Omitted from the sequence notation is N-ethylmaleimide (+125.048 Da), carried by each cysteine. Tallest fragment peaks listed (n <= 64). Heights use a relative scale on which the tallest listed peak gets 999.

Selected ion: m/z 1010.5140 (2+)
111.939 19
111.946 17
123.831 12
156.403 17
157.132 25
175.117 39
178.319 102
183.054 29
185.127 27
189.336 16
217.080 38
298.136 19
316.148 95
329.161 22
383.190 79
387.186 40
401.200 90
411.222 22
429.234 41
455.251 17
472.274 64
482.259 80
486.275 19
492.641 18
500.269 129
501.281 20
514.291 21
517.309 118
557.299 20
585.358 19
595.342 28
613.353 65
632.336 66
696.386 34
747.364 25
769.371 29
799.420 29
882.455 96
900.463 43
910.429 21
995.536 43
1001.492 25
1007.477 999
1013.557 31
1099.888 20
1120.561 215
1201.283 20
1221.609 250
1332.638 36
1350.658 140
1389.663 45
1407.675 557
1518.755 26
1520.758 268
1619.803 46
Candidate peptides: {"ALSEVLGETLPYDDTGALR": 0.50, "ALSEVLGETLPYDDTGAIR": 0.50}
The I/L forms fit the peaks equally well.
Precursor neutral mass: 2019.013 Da
Peak labels for the first candidate:
y9+: 1007.477
y13+: 1407.675
y14+: 1520.758
y11+: 1221.609
y10+: 1120.561
y12+: 1350.658
b5+: 500.269
y5+: 517.309
b9-H2O+: 882.455
internal-SEV: 316.148
b4+: 401.200
b5-H2O+: 482.259
b4-H2O+: 383.190
y6+: 632.336
b6+: 613.353
a5+: 472.274
y15+: 1619.803
y13-H2O+: 1389.663
b10-H2O+: 995.536
b9+: 900.463
internal-LSEV: 429.234
y1+: 175.117
internal-SE: 217.080
y12-H2O+: 1332.638
b10+: 1013.557
b8+: 799.420
b6-H2O+: 595.342
b2+: 185.127
y7+: 747.364
a2+: 157.132
p-H2O++: 1001.492
y8+: 910.429
a6+: 585.358

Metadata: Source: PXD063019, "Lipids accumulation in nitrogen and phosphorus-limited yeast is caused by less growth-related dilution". Organisms in this study: Yarrowia lipolytica and Rhodotorula toruloides. Conditions of this sample: strain: IFO0880; material: cells; method: label-free data-dependent acquisition, Orbitrap Fusion Lumos. Enzymatic digestion was performed using trypsin. These are HCD spectra.